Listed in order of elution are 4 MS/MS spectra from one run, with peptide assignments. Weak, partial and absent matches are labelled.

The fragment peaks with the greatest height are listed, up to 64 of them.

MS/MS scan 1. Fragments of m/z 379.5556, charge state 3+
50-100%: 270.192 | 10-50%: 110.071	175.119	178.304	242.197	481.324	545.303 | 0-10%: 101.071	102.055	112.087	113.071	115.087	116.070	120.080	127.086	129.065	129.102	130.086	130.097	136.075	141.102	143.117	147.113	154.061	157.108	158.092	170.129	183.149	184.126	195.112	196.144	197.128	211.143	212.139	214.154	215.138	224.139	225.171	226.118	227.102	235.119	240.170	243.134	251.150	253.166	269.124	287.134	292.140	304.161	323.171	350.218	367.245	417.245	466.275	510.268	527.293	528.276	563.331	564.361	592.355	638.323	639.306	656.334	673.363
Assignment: RLPPQQIER (confidence 0.99)
Assignments:
101.071	Imm-Q
102.055	Imm-E
112.087	Imm-R-NH3
127.086	b2-NH3++
157.108	y1-H2O
158.092	y1-NH3
175.119	y1
183.149	int. LP-CO
184.126	b3++
195.112	int. PP
211.143	int. LP
215.138	int. IE-CO
224.139	b4-NH3++
226.118	int. PQ
242.197	a2
243.134	int. IE
253.166	b2-NH3
270.192	b2
287.134	y2-NH3
304.161	y2
323.171	int. PPQ
350.218	b3-NH3
367.245	b3
417.245	y3
527.293	y4-H2O
528.276	y4-NH3
545.303	y4
564.361	a5
592.355	b5
656.334	y5-NH3
673.363	y5

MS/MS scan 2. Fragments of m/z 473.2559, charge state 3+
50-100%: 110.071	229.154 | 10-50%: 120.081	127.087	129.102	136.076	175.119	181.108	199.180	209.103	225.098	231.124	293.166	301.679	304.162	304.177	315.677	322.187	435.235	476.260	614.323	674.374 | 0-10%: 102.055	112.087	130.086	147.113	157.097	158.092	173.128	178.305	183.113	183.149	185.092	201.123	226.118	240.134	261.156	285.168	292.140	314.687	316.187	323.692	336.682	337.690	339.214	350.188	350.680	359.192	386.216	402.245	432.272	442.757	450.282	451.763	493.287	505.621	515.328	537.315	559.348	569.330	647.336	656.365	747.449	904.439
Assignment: IISSIEQKEENK (confidence 0.70)
Assignments:
102.055	Imm-E
129.102	y1-H2O
130.086	y1-NH3
147.113	y1
199.180	a2
261.156	y2
647.336	y5
904.439	y7

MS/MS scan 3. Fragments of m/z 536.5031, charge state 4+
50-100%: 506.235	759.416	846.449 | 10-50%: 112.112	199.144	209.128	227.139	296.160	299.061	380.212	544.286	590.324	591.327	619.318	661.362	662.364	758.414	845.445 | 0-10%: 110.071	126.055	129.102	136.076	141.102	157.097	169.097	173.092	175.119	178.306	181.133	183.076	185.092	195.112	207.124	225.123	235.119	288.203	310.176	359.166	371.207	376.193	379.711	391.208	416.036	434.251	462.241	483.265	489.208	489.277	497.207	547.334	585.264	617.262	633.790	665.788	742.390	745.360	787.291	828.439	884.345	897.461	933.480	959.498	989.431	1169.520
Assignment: RSFDIPPPPM[Oxidation]DESNPHYK (confidence 0.99)
Assignments:
110.071	Imm-H
129.102	y1-H2O
136.076	Imm-Y
310.176	y2
391.208	b3
489.208	b4-NH3
506.235	b4
544.286	y4
585.264	y10-CH4SO++
591.327	a5
617.262	y10++
619.318	b5
633.790	y11-CH4SO++
665.788	y11++
745.360	y6
989.431	y8
1169.520	y10-CH4SO

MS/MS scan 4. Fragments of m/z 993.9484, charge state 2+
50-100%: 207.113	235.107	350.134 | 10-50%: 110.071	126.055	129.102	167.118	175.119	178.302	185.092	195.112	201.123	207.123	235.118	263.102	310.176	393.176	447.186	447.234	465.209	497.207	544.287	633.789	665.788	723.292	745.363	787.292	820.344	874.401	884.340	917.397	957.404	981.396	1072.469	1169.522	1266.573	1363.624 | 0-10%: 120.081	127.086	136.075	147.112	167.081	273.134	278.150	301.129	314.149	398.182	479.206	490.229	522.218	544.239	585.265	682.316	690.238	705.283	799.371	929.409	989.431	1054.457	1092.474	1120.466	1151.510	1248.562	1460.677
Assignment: SFDIPPPPM[Oxidation]DESNPHYK (confidence 0.98)
Assignments:
110.071	Imm-H
120.081	Imm-F
129.102	y1-H2O
136.075	Imm-Y
147.112	y1
207.113	a2
235.107	b2
310.176	y2
350.134	b3
398.182	int. PHY
447.234	y3
544.287	y4
633.789	y11-CH4SO++
665.788	y11++
690.238	int. PM[Oxidation]DESN
745.363	y6
874.401	y7
989.431	y8
1072.469	y9-CH4SO
1169.522	y10-CH4SO
1266.573	y11-CH4SO
1363.624	y12-CH4SO
1460.677	y13-CH4SO

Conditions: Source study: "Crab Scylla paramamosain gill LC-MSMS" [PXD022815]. organism=Scylla paramamosain. Cleavage enzyme: trypsin. The instrument in this experiment was Orbitrap Fusion Lumos; ions were fragmented by HCD.